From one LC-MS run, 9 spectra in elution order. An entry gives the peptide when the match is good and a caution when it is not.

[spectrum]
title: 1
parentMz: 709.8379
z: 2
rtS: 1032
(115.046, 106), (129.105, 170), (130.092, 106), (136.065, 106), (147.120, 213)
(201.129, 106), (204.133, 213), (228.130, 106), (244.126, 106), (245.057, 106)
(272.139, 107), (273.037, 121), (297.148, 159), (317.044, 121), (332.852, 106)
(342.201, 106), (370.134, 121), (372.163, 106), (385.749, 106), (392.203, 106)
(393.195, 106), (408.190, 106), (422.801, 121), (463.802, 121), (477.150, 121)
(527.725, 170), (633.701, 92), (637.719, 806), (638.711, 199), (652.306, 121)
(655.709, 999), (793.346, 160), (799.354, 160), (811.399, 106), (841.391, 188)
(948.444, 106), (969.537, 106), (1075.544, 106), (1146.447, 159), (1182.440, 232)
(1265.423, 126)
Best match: no reliable match
Precursor neutral mass: 1417.661 Da

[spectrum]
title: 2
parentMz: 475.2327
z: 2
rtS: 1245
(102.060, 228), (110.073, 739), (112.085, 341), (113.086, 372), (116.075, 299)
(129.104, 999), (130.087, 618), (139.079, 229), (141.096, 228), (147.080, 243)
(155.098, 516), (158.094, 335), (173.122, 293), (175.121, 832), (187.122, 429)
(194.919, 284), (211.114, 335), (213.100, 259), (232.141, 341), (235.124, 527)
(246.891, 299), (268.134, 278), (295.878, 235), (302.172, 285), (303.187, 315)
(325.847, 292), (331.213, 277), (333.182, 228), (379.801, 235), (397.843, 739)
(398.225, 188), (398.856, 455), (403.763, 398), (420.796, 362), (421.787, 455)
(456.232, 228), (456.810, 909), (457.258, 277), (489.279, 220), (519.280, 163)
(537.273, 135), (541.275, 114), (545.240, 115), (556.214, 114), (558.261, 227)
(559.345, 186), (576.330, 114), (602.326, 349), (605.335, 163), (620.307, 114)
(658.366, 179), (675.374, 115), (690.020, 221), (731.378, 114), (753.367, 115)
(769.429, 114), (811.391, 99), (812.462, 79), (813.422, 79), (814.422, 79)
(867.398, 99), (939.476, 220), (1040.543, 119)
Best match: no reliable match
Precursor neutral mass: 948.451 Da

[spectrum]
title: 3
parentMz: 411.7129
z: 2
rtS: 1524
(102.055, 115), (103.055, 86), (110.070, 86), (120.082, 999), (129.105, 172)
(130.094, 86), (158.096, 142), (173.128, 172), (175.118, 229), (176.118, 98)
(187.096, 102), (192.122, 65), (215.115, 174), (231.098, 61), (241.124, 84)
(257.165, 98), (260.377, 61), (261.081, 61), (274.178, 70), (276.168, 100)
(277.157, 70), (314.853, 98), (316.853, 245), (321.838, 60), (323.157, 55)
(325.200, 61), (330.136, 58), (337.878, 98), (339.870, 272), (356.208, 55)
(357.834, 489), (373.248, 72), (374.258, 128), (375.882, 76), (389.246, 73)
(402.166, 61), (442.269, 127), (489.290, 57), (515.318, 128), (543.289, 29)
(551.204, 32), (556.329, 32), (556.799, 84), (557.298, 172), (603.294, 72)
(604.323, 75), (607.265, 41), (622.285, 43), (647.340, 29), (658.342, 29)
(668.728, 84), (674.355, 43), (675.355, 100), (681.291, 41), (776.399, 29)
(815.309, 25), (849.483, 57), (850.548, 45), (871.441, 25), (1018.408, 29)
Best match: no peptide assigned
Precursor neutral mass: 821.411 Da

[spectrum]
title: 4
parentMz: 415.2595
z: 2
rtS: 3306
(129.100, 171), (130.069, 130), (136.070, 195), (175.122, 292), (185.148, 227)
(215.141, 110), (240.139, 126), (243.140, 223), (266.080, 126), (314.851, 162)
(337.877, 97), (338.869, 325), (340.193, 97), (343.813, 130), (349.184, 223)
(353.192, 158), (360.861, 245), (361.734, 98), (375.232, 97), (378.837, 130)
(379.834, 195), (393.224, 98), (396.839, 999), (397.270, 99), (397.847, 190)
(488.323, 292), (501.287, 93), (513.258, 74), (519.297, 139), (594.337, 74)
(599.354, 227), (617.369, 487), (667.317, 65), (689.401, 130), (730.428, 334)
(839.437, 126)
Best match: VLELSLR [80%]
Precursor neutral mass: 828.504 Da
Annotated peaks: 175.122: y1, 375.232: y3, 488.323: y4, 599.354: y5-H2O, 617.369: y5

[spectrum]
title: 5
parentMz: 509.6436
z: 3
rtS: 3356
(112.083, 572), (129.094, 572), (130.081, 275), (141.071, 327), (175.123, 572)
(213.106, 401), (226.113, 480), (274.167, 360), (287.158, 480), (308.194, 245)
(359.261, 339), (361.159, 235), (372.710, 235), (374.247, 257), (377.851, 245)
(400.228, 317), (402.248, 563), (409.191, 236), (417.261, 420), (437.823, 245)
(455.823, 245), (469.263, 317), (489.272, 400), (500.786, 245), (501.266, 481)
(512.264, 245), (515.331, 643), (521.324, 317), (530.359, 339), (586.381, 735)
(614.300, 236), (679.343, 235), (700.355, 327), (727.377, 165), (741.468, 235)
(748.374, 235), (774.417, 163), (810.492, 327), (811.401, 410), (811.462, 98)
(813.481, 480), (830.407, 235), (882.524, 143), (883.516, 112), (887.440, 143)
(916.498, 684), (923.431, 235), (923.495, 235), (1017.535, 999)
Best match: LFRLPADKAILNR [60%]
Precursor neutral mass: 1525.909 Da
Annotated peaks: 400.228: b3-NH3, 402.248: y3, 417.261: b3, 515.331: y4, 811.462: y7-H2O, 882.524: y8-H2O, 883.516: y8-NH3

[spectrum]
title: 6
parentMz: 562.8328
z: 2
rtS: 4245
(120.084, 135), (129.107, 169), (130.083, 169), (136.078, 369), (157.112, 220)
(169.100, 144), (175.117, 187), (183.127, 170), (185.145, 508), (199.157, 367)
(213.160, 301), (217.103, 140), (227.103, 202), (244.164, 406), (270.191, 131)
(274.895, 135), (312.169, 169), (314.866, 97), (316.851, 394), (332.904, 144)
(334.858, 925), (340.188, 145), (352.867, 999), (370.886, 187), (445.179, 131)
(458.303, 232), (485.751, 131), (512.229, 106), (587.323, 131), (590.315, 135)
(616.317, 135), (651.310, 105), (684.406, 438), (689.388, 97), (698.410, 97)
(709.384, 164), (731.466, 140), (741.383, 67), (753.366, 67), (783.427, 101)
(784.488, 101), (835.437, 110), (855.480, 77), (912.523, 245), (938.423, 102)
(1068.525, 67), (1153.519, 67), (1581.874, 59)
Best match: VLEVPELGIR [45%]
Precursor neutral mass: 1123.651 Da
Annotated peaks: 175.117: y1, 213.160: b2, 270.191: y2-H2O, 458.303: y4, 684.406: y6, 912.523: y8

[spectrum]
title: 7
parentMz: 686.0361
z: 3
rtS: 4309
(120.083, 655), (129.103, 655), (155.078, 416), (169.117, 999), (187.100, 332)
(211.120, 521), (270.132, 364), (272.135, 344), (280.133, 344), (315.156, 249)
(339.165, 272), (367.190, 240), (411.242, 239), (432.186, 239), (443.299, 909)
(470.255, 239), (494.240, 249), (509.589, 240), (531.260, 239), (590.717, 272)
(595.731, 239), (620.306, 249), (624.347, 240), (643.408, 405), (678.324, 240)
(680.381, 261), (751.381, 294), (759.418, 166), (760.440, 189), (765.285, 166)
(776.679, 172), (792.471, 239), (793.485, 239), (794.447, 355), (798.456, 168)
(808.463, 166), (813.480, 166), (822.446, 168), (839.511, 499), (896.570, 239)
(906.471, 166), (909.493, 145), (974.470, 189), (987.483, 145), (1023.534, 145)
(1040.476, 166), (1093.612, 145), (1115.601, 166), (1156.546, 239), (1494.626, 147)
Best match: no confident match
Precursor neutral mass: 2055.086 Da

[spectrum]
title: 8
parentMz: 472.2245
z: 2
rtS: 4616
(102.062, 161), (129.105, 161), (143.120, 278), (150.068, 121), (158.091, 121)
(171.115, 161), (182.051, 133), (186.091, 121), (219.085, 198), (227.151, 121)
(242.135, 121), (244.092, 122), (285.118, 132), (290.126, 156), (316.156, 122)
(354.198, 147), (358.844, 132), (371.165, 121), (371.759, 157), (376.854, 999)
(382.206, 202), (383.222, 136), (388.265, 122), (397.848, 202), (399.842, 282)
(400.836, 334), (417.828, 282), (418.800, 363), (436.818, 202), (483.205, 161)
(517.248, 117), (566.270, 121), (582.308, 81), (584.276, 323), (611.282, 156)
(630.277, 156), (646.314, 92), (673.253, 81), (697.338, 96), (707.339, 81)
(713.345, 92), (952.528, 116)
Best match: no reliable match
Precursor neutral mass: 942.434 Da

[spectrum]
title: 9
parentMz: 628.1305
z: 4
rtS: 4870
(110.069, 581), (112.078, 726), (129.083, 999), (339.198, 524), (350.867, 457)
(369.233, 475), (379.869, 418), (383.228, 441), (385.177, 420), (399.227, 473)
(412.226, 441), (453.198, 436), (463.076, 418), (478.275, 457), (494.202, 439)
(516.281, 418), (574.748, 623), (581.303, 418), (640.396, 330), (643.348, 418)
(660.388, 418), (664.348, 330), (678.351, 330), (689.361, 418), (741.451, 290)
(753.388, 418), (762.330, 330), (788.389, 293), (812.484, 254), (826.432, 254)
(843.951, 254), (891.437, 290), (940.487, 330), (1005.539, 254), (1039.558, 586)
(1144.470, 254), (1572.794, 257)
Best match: no peptide assigned
Precursor neutral mass: 2508.493 Da

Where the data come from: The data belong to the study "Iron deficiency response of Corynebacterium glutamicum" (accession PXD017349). The sample is from Corynebacterium glutamicum ATCC 13032. Experimental condition: strain: ATCC 13032; genotype: wild type; material: cells; medium: glucose minimal medium; time: late exponential phase; treatment: regular iron; dose: 36 µM iron. Peptides were generated by digestion with trypsin. MS/MS acquired on TripleTOF 6600.